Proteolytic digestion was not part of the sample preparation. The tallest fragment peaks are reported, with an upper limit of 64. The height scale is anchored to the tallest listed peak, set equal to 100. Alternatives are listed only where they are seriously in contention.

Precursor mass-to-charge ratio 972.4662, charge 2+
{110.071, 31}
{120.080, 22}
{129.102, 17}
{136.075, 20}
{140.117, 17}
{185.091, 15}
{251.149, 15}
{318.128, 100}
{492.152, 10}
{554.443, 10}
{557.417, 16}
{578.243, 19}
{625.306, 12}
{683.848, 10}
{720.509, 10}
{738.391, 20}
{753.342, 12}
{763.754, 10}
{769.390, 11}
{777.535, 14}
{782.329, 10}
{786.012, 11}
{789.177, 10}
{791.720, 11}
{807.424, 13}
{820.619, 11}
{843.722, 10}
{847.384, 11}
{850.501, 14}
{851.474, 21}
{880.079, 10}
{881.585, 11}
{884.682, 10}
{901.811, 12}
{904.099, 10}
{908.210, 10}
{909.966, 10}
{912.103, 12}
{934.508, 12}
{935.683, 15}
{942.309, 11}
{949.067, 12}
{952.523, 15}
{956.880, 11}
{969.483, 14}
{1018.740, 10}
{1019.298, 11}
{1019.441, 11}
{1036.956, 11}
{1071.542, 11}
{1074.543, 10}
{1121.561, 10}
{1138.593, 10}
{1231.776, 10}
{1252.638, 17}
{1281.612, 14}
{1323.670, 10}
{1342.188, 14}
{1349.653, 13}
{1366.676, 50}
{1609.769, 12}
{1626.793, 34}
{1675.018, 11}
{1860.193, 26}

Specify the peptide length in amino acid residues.
16 amino acid residues.

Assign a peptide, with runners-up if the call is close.
1. ISHTWLLTWNNPYPSD | near certain, 98%

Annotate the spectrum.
{"110.07": "Imm-H", "136.08": "Imm-Y", "185.09": "internal PS", "318.13": "y3", "578.24": "y5", "625.31": "b5", "683.85": "b11^2", "738.39": "b6", "851.47": "b7", "934.51": "b8-18", "952.52": "b8", "1138.59": "b9", "1252.64": "b10", "1349.65": "b11-17", "1366.68": "b11", "1609.77": "b13-17", "1626.79": "b13"}

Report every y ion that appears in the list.
y3 and y5.

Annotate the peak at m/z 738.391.
The ion b6 accounts for m/z 738.391: the first 6 residues (ISHTWL), charge 1+.

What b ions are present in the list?
b5, b6, b7, b8, b9, b10, b11 and b13.